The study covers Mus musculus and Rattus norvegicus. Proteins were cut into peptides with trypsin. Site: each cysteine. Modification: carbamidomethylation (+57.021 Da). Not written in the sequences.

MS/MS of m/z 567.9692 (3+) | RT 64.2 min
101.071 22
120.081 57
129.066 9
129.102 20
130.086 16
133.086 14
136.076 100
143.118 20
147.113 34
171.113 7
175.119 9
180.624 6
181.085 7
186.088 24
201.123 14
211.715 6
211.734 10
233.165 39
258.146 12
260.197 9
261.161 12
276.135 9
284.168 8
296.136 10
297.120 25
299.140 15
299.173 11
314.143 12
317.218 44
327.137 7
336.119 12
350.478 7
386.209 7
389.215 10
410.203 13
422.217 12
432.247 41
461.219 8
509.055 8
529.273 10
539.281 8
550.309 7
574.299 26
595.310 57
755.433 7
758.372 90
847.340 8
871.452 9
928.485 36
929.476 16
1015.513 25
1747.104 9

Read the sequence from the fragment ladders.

In neutral form, the 3+ precursor at m/z 567.9692 has a mass of 1700.886 Da.

Reading the y ions from the C-terminus, with water plus a proton (19.018) as the start:
y1 147.113: +128.095 = K
y2 260.197: +113.084 = L/I
y3 317.218: +57.021 = G
y4 432.247: +115.029 = D
y5 595.310: +163.063 = Y
y6 758.372: +163.062 = Y
y7 871.452: +113.080 = L/I
y8 928.485: +57.033 = G
y9 1015.513: +87.028 = S
Delta (MH+ - last y): 686.38 = a gap, not read here

With a proton (1.007) as the starting point, the b ladder from the N-terminus reads:
b2 261.161: +260.154 = a gap that may be F + L/I (this step gives no order)
b3 389.215: +128.054 = Q
b5 574.299: +185.084 = a gap that may be A + N, or G + Q (this step gives no order)

b 574.299 plus y 1015.513 differs from the neutral mass plus two protons by 113.09 = L/I

Putting the steps together: [260.154]Q[185.084]LSGLYYDGLK. This is not a full sequence. Mass does not tell L from I, so L stands for either.

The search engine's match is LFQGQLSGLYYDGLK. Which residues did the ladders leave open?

The gap of 260.154 is LF, calculated 260.152.
The gap of 185.084 is GQ, calculated 185.080.
The whole peptide comes to 1700.877 Da, against 1700.886 measured.

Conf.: confident
Peak assignments: y1 (147.113); y2 (260.197); y3 (317.218); y4 (432.247); y5 (595.310); y6 (758.372); y7 (871.452); y8 (928.485); y9 (1015.513); b2 (261.161); b3 (389.215); b5 (574.299); y1-H2O (129.102); y1-NH3 (130.086); a2 (233.165); internal GL-CO (143.118); internal GL (171.113); internal QG (186.088); internal LS (201.123); internal LSG (258.146); internal FQ (276.135); internal YY-CO (299.140); internal GQL (299.173); internal YY (327.137); internal YDG (336.119); Imm-Q (101.071); Imm-F (120.081); Imm-Y (136.076)